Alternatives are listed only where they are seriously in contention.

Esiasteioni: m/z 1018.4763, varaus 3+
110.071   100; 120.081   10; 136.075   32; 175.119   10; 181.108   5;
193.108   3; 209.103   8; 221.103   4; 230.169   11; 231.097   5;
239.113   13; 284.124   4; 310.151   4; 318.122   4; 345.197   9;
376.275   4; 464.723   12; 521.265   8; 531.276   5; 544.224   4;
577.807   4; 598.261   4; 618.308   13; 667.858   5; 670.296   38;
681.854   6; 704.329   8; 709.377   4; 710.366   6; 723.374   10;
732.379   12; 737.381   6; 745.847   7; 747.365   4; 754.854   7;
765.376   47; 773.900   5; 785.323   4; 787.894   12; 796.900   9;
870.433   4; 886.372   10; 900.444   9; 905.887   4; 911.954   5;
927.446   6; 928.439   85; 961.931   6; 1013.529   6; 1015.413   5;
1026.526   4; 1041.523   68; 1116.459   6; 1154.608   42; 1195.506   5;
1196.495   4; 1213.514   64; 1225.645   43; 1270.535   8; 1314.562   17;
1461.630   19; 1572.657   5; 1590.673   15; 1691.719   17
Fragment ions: y_1 = 175.119; y_5 = 670.296; y_6 = 785.323; y_7 = 886.372; y_8 = 1015.413; y_9 = 1116.459; y_10 = 1213.514; y_11 = 1314.562; y_12 = 1461.630; y_13 = 1590.673; y_14 = 1691.719; b_1 = 345.197; b_2 = 531.276; b_3 = 618.308; b_4 = 765.376; b_5 = 928.439; b_6 = 1041.523; b_7 = 1154.608; b_8 = 1225.645; b_9²⁺ = 681.854; b_10²⁺ = 732.379; b_11²⁺ = 796.900; b_12²⁺ = 870.433; y_2-NH3 = 318.122; y_10-H2O = 1195.506; y_10-NH3 = 1196.495; y_10-H2O²⁺ = 598.261; y_13-H2O = 1572.657; y_15-H2O²⁺ = 905.887; b_4-H2O = 747.365; b_10-H2O²⁺ = 723.374; b_11-H2O²⁺ = 787.894; b_13-H2O²⁺ = 911.954; a_4 = 737.381; a_5 = 900.444; a_6 = 1013.529; internal-AH-CO = 181.108; internal-AH = 209.103; internal-HT-H2O = 221.103; internal-TE = 231.097; internal-HT = 239.113; internal-AHT = 310.151; internal-PTETD = 544.224; immonium H = 110.071; immonium F = 120.081; immonium Y = 136.075; tag ion = 230.169
Candidates, best first:
#1 (tmt)-DWSFYILAHTEFTPTETDTYAC(cam)R - 0.99
Formula: C136[13C]4H198N31[15N]O43S; Monoisotopic mass: 3052.4116 Da; Matched intensity: 89%; Species: Mus musculus; Stretches of unproven order: T19-C22

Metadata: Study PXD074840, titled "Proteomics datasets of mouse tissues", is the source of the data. Biological source: Mus musculus. Enzyme used for proteolysis: trypsin. Fragmentation was carried out by HCD, with Orbitrap Exploris 240 as the instrument.